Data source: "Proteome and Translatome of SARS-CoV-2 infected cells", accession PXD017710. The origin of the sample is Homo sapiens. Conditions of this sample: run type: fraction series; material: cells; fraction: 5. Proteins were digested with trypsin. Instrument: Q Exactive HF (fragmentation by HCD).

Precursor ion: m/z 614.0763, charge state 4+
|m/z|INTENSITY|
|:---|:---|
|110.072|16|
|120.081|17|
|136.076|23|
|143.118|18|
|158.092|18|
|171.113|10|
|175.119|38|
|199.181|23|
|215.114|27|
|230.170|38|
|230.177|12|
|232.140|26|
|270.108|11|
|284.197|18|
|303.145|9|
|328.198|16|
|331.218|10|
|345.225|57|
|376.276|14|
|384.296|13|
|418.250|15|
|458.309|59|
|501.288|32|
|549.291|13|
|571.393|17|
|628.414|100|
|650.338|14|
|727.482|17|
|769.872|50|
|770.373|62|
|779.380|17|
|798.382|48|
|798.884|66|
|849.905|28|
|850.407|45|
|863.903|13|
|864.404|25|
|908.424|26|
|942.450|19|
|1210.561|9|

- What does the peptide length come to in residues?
  The peptide is 20 residues long.

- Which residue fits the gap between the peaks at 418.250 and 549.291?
  The gap comes to 131.041. The residue that fits is methionine (M), residue mass 131.040.

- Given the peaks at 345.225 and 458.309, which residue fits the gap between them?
  gap=113.084; residue=leucine or isoleucine (L/I); residue mass=113.084

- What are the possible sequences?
  [TMT6plex]-TSMTEEYRVPDGMVGLIIGR
Confidence: almost certain, 99%

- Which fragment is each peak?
  immonium Y 136.076; int(GL-CO) 143.118; y1-NH3 158.092; int(GL) 171.113; y1 175.119; y2-NH3 215.114; tag ion 230.170; y2 232.140; int(PDG) 270.108; int(GLI) 284.197; y3-NH3 328.198; b1 331.218; y3 345.225; b2 418.250; y4 458.309; b3 549.291; y5 571.393; y6 628.414; b4 650.338; y7 727.482; b11++ 769.872; b11++ iso1 770.373; b5 779.380; b12++ 798.382; b12++ iso1 798.884; b13++ 863.903; b13++ iso1 864.404; b6 908.424; b8-NH3 1210.561

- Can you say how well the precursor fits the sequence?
  The calculated m/z is 614.0737, so the error is +4.2 ppm.